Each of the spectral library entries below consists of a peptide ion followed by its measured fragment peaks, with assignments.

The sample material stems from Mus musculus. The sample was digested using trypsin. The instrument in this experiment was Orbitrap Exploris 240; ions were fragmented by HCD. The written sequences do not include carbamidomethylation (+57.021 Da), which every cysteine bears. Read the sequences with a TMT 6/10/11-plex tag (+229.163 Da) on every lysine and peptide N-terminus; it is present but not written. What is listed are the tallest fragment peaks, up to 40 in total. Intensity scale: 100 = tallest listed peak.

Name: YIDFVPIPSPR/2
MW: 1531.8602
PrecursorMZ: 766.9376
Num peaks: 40
110.07 100
120.08 16 imm. F
175.12 12 y1
230.17 57 cleaved tag
255.14 25 y2-NH3
260.11 10
359.21 10
365.24 10 a1
376.28 12
393.23 24 b1
430.25 25
439.23 15 y4-NH3
456.26 12 y4
472.30 15
506.32 8 b2
585.38 11
587.79 9
621.34 43 b3
666.39 23 y6
674.37 21
693.40 8
707.43 18
731.39 8
747.42 11
755.49 8
757.41 12
775.42 29
826.52 9
835.49 9
867.48 35 b5
912.53 36 y8
1027.56 14 y9
1077.62 8 b7
1105.49 18
1123.50 11
1140.64 15 y10
1303.70 8
1374.74 12
1375.73 27
1378.74 19
Probability correct: 0.99

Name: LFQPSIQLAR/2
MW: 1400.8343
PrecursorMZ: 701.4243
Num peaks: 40
120.08 9 imm. F
136.08 39
175.12 42 y1
183.15 14
211.14 10
229.13 10 y2-NH3
230.17 100 cleaved tag
315.26 30 a1
343.25 44 b1
349.23 8
376.28 22
384.74 13
392.73 10
426.23 10 internal-QPSI
447.31 35
490.32 33 b2
507.35 7
560.40 17
590.38 12 a3
618.38 58 b3
697.44 10
723.46 14
767.44 9 y7-NH3
768.48 19
784.47 63 y7
802.46 26 b5
838.49 10
881.56 9
887.55 10 a6
912.53 19 y8
915.55 16 b6
1043.61 19 b7
1058.57 8
1059.59 58 y9
1172.68 20
1227.70 8
1243.71 31
1244.71 49
1246.72 53
1247.72 55
Probability correct: 0.99

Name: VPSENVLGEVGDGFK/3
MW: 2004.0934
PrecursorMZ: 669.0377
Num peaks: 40
110.07 16
120.08 21 imm. F
187.07 9 internal-GE
230.17 73 cleaved tag
248.18 10
300.16 6 internal-LGE
315.26 16
329.24 21 b1
343.25 31
376.28 55 y1
378.71 12
428.24 12
478.32 6
505.32 13
506.32 32 y2-NH3
513.32 7 b3
523.34 12 y2
580.37 50 y3
606.37 28
619.40 29
642.37 25 b4
695.39 18 y4
719.45 28
732.48 21
752.41 66 y5
756.41 100 b5
827.48 16 a6
832.53 23
851.48 11 y6
855.48 56 b6
962.58 8
968.56 8 b7
995.60 38
1025.58 6 b8
1037.55 14 y8
1108.68 13
1154.63 13 b9
1179.72 19
1180.72 25
1182.73 37
Probability correct: 0.99

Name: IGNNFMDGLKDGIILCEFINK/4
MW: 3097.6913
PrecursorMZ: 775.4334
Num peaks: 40
110.07 16
120.08 45 imm. F
133.04 6 imm. C(cam)
136.08 29
143.12 6 internal-GL-CO
159.09 53
169.13 6
171.11 7 internal-GL
186.12 11
219.11 11
230.17 27 cleaved tag
267.12 11
316.13 6
373.15 6
376.28 78 y1
473.30 6 y2-NH3
475.34 100
490.32 37 y2
574.41 23
603.41 20 y3
628.36 13 b4
649.35 7
688.45 34
750.47 9 y4
762.43 7
801.54 6
832.45 9 b11++
858.56 16
859.56 17
860.96 22 b12++
879.52 7 y5
903.51 13
917.50 22 b13++
919.43 6
974.04 20 b14++
987.60 6
1021.50 6 b7
1030.59 7 b15++
1052.48 6
1176.13 6
Probability correct: 0.99